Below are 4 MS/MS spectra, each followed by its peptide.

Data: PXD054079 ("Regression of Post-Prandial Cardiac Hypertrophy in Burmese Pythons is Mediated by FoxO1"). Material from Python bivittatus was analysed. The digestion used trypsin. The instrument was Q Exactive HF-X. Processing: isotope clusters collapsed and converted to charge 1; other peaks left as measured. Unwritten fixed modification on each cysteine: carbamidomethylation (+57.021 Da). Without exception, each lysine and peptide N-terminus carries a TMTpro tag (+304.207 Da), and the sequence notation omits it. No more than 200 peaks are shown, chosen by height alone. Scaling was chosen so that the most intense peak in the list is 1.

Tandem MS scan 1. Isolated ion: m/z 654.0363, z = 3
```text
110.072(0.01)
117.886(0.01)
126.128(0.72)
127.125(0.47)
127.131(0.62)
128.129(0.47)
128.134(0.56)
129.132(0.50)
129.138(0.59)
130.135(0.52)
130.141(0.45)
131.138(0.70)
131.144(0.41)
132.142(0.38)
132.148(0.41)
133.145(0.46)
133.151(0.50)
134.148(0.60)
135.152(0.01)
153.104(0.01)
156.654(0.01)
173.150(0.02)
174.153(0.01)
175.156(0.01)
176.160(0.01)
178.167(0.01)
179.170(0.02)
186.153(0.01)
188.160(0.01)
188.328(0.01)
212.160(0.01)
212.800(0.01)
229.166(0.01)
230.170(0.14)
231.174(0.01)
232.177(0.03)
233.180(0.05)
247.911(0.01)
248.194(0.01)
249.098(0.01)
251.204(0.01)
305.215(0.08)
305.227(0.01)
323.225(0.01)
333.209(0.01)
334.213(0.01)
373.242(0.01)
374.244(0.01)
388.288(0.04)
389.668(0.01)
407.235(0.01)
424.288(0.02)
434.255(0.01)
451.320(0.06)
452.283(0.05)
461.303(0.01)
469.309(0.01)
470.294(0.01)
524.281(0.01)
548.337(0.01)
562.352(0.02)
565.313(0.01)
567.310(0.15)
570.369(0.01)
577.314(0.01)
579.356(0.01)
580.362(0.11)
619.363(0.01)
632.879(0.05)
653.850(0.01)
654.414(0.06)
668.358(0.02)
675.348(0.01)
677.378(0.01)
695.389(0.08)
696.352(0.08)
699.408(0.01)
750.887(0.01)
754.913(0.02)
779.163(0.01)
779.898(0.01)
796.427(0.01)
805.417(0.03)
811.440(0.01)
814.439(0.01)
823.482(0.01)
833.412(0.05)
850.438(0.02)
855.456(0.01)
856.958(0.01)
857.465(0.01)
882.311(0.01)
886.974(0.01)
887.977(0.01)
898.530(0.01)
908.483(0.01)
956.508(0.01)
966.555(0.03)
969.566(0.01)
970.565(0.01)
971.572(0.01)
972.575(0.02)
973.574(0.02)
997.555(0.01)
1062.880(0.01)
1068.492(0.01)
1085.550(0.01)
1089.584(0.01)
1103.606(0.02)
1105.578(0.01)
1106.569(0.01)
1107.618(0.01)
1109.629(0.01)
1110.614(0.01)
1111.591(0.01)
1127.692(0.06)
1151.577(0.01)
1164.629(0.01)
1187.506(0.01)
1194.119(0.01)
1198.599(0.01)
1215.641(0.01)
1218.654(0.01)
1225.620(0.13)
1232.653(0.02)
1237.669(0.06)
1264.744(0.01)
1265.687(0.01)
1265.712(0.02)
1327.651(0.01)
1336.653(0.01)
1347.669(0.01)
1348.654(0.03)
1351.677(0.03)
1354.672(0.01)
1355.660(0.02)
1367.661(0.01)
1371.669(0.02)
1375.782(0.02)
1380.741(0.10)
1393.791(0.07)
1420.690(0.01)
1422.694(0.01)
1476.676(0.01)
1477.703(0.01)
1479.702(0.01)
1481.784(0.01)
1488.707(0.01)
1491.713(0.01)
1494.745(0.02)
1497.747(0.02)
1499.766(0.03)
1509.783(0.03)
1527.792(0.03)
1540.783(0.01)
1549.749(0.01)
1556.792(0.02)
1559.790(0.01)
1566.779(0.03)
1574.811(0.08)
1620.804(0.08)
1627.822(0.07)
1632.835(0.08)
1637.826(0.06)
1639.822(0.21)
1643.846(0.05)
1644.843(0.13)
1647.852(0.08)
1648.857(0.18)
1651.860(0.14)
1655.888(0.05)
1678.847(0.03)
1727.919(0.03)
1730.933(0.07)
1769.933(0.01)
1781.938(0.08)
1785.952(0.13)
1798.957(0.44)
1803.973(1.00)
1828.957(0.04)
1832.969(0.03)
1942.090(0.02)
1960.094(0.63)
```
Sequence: FDEHKDEK - 99%
Bonds covered: 7 of 7
Fragment ions:
- y1, 451.320
- y2, 580.362
- y3, 695.389
- y4, 1127.692
- y5, 1264.744
- y5(2+), 632.879
- y6, 1393.791
- y7(2+), 754.913
- b1, 452.283
- b2, 567.310
- b3, 696.352
- b4, 833.412
- b5, 1265.712
- b6, 1380.741
- b7, 1509.783
- y2-H2O, 562.352
- y3-H2O, 677.378
- y6-H2O, 1375.782
- a1, 424.288
- a3, 668.358
- a4, 805.417
- a7, 1481.784
- p, 1960.094
- Imm-H, 110.072
- intact tag, 305.215
- tag reporter, 126.128
- tag reporter, 127.125
- tag reporter, 127.131
- tag reporter, 128.129
- tag reporter, 128.134
- tag reporter, 129.132
- tag reporter, 129.138
- tag reporter, 130.135
- tag reporter, 130.141
- tag reporter, 131.138
- tag reporter, 131.144
- tag reporter, 132.142
- tag reporter, 132.148
- tag reporter, 133.145
- tag reporter, 133.151
- tag reporter, 134.148
- tag reporter, 135.152

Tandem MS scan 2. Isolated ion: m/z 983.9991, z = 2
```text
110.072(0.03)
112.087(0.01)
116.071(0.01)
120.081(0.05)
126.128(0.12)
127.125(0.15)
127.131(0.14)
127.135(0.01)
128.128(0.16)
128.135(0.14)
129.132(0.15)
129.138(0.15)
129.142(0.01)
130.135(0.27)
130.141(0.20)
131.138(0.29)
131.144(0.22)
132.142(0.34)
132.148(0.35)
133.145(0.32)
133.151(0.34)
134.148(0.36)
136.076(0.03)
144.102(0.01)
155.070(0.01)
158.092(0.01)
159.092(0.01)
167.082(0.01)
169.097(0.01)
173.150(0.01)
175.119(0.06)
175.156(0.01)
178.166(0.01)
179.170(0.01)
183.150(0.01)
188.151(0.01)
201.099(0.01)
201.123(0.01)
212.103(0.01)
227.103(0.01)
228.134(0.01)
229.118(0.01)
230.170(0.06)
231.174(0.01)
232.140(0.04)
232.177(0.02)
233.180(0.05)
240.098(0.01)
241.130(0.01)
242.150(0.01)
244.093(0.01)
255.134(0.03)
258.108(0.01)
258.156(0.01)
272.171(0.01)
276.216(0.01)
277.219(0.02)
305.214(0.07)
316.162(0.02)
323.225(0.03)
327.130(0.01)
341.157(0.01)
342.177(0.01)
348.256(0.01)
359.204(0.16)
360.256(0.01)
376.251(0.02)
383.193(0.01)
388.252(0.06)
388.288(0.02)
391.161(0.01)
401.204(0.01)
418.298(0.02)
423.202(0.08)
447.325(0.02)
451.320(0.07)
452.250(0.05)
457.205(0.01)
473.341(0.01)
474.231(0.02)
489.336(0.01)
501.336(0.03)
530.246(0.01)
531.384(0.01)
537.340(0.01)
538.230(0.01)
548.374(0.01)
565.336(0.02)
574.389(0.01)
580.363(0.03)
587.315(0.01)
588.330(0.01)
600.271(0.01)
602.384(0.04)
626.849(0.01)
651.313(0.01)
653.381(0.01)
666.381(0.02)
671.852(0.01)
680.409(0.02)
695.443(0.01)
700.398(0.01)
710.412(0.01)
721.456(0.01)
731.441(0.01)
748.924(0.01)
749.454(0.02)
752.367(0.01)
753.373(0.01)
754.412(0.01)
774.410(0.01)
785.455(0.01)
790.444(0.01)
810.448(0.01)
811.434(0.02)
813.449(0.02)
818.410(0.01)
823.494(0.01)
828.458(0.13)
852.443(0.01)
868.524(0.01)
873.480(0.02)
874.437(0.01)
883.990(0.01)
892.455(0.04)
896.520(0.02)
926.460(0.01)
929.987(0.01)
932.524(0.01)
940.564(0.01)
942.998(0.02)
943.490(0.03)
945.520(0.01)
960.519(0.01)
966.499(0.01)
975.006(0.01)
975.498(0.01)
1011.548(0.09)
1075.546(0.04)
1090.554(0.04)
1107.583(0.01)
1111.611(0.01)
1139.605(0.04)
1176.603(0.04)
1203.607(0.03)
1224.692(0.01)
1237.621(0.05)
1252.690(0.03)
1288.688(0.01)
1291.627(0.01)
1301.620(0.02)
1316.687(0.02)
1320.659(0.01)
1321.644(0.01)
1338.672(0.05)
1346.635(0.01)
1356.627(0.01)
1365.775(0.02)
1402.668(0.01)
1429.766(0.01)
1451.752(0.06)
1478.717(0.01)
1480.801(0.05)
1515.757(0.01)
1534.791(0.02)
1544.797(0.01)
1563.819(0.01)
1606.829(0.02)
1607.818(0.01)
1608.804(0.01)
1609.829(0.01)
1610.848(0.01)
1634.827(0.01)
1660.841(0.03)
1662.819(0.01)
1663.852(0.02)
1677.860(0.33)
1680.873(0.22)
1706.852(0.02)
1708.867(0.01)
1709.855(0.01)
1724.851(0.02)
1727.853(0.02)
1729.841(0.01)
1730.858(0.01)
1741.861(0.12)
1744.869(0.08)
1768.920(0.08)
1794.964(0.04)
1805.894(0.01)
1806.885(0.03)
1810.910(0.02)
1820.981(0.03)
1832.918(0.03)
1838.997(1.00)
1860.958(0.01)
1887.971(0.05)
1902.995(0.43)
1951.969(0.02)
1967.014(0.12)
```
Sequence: M[Oxidation]LTFFDQILDTM[Oxidation]R - 90%
Bonds covered: 11 of 12
Fragment ions:
- y1, 175.119
- y3, 423.202
- y4, 538.230
- y5, 651.313
- y7, 892.455
- y10, 1301.620
- y11, 1402.668
- y12, 1515.757
- b1, 452.250
- b2, 565.336
- b3, 666.381
- b4, 813.449
- b5, 960.519
- b6, 1075.546
- b7, 1203.607
- b8, 1316.687
- b9, 1429.766
- b10, 1544.797
- y1-NH3, 158.092
- y2-CH4SO, 258.156
- y3-CH4SO, 359.204
- y4-CH4SO, 474.231
- y5-CH4SO, 587.315
- y6-CH4SO, 700.398
- y7-CH4SO, 828.458
- y7-H2O, 874.437
- y8-CH4SO, 943.490
- y9-CH4SO, 1090.554
- y10-CH4SO, 1237.621
- y11-CH4SO, 1338.672
- y12-CH4SO, 1451.752
- b2-CH4SO, 501.336
- b3-CH4SO, 602.384
- b4-CH4SO, 749.454
- b5-CH4SO, 896.520
- b6-CH4SO, 1011.548
- b7-CH4SO, 1139.605
- b8-CH4SO, 1252.690
- b9-CH4SO, 1365.775
- b10-CH4SO, 1480.801
- a2, 537.340
- a4, 785.455
- a5, 932.524
- a8, 1288.688
- Imm-R-NH3, 112.087
- Imm-F, 120.081
- intact tag, 305.214
- tag reporter, 126.128
- tag reporter, 127.125
- tag reporter, 127.131
- tag reporter, 127.135
- tag reporter, 128.128
- tag reporter, 128.135
- tag reporter, 129.132
- tag reporter, 129.138
- tag reporter, 129.142
- tag reporter, 130.135
- tag reporter, 130.141
- tag reporter, 131.138
- tag reporter, 131.144
- tag reporter, 132.142
- tag reporter, 132.148
- tag reporter, 133.145
- tag reporter, 133.151
- tag reporter, 134.148

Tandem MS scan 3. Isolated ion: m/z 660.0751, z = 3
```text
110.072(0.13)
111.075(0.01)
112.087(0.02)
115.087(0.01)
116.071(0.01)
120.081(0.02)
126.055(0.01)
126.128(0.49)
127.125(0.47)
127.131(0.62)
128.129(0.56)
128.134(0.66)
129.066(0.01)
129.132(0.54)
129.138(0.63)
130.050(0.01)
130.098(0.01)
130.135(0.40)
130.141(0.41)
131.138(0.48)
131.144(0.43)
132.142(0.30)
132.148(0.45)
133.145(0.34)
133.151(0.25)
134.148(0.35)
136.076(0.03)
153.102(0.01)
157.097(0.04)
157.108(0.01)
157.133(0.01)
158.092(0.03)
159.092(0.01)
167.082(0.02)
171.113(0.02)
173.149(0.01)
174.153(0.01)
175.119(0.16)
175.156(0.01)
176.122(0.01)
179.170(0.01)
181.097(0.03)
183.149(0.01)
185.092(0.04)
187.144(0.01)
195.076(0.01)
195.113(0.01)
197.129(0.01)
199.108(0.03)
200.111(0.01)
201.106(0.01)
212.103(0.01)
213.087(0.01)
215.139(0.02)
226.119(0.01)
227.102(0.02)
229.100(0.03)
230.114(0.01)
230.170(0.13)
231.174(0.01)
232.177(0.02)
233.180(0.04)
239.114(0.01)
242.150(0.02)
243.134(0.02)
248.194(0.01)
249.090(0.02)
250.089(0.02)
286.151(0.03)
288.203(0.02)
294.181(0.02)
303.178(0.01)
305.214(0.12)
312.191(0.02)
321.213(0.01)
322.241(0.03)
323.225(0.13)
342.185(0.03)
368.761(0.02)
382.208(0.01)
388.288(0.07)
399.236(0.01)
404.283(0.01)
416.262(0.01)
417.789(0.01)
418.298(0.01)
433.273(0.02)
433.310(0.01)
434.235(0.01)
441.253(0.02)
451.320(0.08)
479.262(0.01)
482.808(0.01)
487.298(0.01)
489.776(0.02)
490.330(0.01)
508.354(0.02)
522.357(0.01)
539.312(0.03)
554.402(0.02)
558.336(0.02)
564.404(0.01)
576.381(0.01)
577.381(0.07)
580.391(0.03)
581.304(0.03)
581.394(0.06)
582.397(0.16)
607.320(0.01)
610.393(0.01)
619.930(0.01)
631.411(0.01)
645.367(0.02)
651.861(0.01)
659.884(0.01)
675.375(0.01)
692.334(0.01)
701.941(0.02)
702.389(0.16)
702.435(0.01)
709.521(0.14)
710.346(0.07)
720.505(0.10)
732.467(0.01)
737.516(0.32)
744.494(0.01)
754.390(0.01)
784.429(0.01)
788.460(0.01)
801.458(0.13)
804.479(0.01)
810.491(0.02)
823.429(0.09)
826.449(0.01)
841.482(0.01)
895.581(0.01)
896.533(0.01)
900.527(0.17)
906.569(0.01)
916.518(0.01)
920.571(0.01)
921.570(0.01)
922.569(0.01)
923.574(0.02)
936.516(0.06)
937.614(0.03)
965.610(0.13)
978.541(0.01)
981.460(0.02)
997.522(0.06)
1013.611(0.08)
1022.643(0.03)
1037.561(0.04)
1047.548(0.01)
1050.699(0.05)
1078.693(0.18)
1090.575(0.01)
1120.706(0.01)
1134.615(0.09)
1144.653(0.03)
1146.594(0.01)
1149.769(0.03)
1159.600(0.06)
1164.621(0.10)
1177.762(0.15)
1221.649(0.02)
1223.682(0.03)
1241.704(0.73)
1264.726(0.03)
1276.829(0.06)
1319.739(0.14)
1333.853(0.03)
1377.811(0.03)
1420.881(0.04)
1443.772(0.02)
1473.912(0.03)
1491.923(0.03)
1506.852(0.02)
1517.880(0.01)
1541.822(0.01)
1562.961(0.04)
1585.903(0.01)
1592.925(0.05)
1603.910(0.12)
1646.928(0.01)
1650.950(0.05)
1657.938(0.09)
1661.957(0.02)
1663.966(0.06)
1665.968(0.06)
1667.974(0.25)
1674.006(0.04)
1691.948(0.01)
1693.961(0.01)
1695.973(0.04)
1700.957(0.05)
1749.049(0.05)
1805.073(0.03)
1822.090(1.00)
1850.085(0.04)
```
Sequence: KPMIVVGSAALQR - 99%
Bonds covered: 12 of 12
Fragment ions:
- y1, 175.119
- y2, 303.178
- y3, 416.262
- y4, 487.298
- y5, 558.336
- y6, 645.367
- y7, 702.389
- y8, 801.458
- y9, 900.527
- y10, 1013.611
- y11, 1144.653
- y12, 1241.704
- b1, 737.516
- b2(2+), 417.789
- b3, 965.610
- b4, 1078.693
- b5, 1177.762
- b6, 1276.829
- b7, 1333.853
- b8, 1420.881
- b9, 1491.923
- b10, 1562.961
- y1-H2O, 157.108
- y1-NH3, 158.092
- y2-NH3, 286.151
- y3-NH3, 399.236
- y8-NH3, 784.429
- y12-H2O, 1223.682
- b8-H2O(2+), 701.941
- b9-H2O, 1473.912
- a1, 709.521
- a3, 937.614
- a4, 1050.699
- a5, 1149.769
- int(SAA-H2O), 212.103
- int(SAA), 230.114
- int(PMI), 342.185
- int(PMIV), 441.253
- Imm-R-NH3, 112.087
- intact tag, 305.214
- tag reporter, 126.128
- tag reporter, 127.125
- tag reporter, 127.131
- tag reporter, 128.129
- tag reporter, 128.134
- tag reporter, 129.132
- tag reporter, 129.138
- tag reporter, 130.135
- tag reporter, 130.141
- tag reporter, 131.138
- tag reporter, 131.144
- tag reporter, 132.142
- tag reporter, 132.148
- tag reporter, 133.145
- tag reporter, 133.151
- tag reporter, 134.148
- y1 13C, 176.122

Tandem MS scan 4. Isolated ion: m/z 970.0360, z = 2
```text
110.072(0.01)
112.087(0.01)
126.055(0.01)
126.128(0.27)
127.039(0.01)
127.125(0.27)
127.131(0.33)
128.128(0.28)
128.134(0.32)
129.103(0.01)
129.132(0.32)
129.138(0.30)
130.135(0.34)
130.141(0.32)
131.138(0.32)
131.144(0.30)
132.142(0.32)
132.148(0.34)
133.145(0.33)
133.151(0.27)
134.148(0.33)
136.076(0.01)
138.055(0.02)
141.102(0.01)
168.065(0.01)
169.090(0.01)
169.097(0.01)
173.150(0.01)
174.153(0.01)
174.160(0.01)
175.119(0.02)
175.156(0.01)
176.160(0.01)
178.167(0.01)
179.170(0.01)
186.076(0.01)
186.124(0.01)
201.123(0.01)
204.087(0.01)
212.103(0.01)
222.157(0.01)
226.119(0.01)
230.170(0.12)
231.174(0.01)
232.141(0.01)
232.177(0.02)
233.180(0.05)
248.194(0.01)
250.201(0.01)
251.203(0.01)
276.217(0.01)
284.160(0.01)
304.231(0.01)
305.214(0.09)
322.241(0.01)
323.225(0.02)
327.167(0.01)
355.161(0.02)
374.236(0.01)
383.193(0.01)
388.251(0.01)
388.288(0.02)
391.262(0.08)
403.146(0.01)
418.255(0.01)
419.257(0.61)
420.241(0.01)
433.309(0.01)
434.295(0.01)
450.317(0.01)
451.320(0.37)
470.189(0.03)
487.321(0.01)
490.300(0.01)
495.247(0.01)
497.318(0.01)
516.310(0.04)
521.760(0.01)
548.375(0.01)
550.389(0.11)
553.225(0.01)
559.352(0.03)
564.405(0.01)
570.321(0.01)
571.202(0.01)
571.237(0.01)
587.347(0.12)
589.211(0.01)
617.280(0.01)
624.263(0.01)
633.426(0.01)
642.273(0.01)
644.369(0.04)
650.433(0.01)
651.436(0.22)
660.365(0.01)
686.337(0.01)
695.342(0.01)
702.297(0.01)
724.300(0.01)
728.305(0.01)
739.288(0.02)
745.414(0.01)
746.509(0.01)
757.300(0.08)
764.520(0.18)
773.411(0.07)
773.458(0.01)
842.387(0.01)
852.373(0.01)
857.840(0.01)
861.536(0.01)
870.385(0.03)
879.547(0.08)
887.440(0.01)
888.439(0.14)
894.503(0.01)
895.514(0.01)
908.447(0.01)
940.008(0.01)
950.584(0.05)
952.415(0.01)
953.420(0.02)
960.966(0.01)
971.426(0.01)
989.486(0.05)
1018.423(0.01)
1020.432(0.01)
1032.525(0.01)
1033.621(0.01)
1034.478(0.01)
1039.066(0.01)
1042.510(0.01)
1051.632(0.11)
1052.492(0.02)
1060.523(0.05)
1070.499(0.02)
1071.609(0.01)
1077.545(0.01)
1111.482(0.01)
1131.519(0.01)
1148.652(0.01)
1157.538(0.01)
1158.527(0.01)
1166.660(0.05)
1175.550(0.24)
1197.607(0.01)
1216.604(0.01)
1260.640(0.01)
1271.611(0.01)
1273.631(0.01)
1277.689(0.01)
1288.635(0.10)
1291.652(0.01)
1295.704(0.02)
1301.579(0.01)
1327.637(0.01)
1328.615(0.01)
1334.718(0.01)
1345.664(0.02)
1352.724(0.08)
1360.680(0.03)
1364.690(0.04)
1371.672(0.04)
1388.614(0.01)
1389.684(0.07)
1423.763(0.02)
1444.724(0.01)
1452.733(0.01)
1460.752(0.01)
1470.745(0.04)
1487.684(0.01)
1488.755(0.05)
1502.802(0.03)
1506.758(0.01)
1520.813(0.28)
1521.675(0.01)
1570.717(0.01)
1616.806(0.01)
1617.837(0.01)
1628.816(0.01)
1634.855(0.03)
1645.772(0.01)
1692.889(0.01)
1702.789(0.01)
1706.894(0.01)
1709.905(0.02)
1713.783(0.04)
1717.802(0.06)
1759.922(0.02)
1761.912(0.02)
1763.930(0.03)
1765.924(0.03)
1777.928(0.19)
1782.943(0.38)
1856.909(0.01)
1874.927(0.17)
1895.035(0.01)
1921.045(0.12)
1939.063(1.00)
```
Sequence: NPAGEDTADITVK - 99%
Bonds covered: 12 of 12
Fragment ions:
- y1, 451.320
- y2, 550.389
- y3, 651.436
- y4, 764.520
- y5, 879.547
- y6, 950.584
- y7, 1051.632
- y8, 1166.660
- y9, 1295.704
- y10, 1352.724
- y11, 1423.763
- y12, 1520.813
- b1, 419.257
- b2, 516.310
- b3, 587.347
- b4, 644.369
- b5, 773.411
- b6, 888.439
- b7, 989.486
- b8, 1060.523
- b9, 1175.550
- b10, 1288.635
- b11, 1389.684
- b12, 1488.755
- y1-H2O, 433.309
- y1-NH3, 434.295
- y3-H2O, 633.426
- y4-H2O, 746.509
- y5-H2O, 861.536
- y7-H2O, 1033.621
- y8-H2O, 1148.652
- y9-H2O, 1277.689
- y10-H2O, 1334.718
- y12-H2O, 1502.802
- b3-NH3, 570.321
- b8-H2O, 1042.510
- b9-H2O, 1157.538
- b9-NH3, 1158.527
- b10-NH3, 1271.611
- b11-H2O, 1371.672
- b12-H2O, 1470.745
- a1, 391.262
- a3, 559.352
- a5, 745.414
- a8, 1032.525
- a10, 1260.640
- a12, 1460.752
- p, 1939.063
- int(PA-CO), 141.102
- int(PA), 169.097
- int(TV), 201.123
- int(PAG), 226.119
- int(PAGE), 355.161
- int(GEDT), 403.146
- int(PAGED), 470.189
- int(PAGEDT), 571.237
- intact tag, 305.214
- tag reporter, 126.128
- tag reporter, 127.125
- tag reporter, 127.131
- tag reporter, 128.128
- tag reporter, 128.134
- tag reporter, 129.132
- tag reporter, 129.138
- tag reporter, 130.135
- tag reporter, 130.141
- tag reporter, 131.138
- tag reporter, 131.144
- tag reporter, 132.142
- tag reporter, 132.148
- tag reporter, 133.145
- tag reporter, 133.151
- tag reporter, 134.148